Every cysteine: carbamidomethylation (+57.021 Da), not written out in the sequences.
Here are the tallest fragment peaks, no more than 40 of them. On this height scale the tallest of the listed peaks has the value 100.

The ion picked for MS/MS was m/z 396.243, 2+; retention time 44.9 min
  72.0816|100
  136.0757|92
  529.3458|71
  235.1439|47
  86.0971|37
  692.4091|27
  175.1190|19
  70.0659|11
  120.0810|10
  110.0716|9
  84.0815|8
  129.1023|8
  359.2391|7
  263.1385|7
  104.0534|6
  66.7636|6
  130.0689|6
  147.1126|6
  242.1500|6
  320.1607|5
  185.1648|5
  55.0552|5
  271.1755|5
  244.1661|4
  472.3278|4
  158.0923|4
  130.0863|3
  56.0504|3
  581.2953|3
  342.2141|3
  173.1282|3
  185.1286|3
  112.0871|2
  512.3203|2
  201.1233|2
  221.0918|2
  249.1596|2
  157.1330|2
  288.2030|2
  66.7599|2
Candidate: VYGLALR (high, 99%)
Modified residues: none | Calculated monoisotopic mass: 790.4701 Da | Matched intensity: 81% | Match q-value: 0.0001
Labelled peaks:
ion	m/z
imm. V	72.0816
imm. L/I	86.0971
imm. R-NH3	112.0871
imm. Y	136.0757
LA-CO internal	157.1330
y1-NH3	158.0923
y1	175.1190
LA internal	185.1286
YG internal	221.0918
a2	235.1439
GLA internal	242.1500
b2	263.1385
y2-NH3	271.1755
y2	288.2030
b3	320.1607
y3-NH3	342.2141
y3	359.2391
y4	472.3278
y5-NH3	512.3203
y5	529.3458
y6	692.4091

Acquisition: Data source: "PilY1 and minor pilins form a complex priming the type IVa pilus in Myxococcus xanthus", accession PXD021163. Species of origin: Myxococcus xanthus DK 1622. Cells lysed in 2% SLS at 95 °C, reduced (TCEP), alkylated (iodoacetamide), acetone precipitated, trypsin digested, C18 desalted; nanoLC C18 120 min gradient on Q Exactive Plus, data-dependent MS/MS, label-free quantification (iBAQ). Conditions of this sample: strain: DK1622 derivative. The sample was digested using trypsin.